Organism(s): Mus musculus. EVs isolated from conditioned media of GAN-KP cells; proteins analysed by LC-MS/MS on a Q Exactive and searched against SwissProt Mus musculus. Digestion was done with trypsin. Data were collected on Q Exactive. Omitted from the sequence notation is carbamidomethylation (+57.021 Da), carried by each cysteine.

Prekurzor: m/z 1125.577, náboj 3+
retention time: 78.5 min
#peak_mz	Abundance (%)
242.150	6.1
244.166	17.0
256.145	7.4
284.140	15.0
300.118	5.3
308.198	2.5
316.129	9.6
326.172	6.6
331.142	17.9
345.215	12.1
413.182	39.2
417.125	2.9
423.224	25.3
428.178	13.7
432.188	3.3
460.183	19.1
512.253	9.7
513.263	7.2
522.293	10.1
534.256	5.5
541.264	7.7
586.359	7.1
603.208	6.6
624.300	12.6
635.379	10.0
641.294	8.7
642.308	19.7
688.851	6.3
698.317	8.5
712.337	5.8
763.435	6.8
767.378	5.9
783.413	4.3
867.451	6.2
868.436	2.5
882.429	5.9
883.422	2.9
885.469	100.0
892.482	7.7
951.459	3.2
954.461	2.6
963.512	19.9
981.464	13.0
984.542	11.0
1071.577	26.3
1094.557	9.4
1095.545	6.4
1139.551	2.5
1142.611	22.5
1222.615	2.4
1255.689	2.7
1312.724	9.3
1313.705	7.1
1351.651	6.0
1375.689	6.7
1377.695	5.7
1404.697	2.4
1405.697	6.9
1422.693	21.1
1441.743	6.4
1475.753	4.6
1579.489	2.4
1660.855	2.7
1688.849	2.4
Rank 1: SGWEPPLDVLQEAPWEVEGLASVPSDQLTPK (99%)
Elemental formula: C153H232N36O50; Theoretical neutral mass: 3373.6718 Da; Share of listed intensity explained: 78%; Cleavages seen: 18 of 30; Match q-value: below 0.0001; Protein match: Epidermal growth factor receptor kinase substrate 8-like protein 2 (Eps8l2, Q99K30); Location: 424-454; Organism: Mus musculus; Neutral mass: 3373.709 Da
Identified fragments:
| m/z | ion |
|---|---|
| 244.166 | y2 |
| 345.215 | y3 |
| 586.359 | y5 |
| 885.469 | y8 |
| 984.542 | y9 |
| 1071.577 | y10 |
| 1142.611 | y11 |
| 1255.689 | y12 |
| 1312.724 | y13 |
| 1441.743 | y14 |
| 331.142 | b3 |
| 460.183 | b4 |
| 767.378 | b7 |
| 981.464 | b9 |
| 1094.557 | b10 |
| 1222.615 | b11 |
| 1351.651 | b12 |
| 1422.693 | b13 |
| 867.451 | y8-H2O |
| 868.436 | y8-NH3 |
| 1404.697 | b13-H2O |
| 432.188 | a4 |
| 242.150 | LQ internal |
| 256.145 | PW-CO internal |
| 284.140 | PW internal |
| 300.118 | PSD internal |
| 308.198 | PPL internal |
| 316.129 | WE internal |
| 326.172 | PLD internal |
| 413.182 | WEP internal |
| 423.224 | PPLD internal |
| 428.178 | PSDQ internal |
| 512.253 | PWEV internal |
| 522.293 | PPLDV internal |
| 541.264 | PSDQL internal |
| 635.379 | PPLDVL internal |
| 641.294 | PWEVE internal |
| 642.308 | PSDQLT internal |
| 698.317 | PWEVEG internal |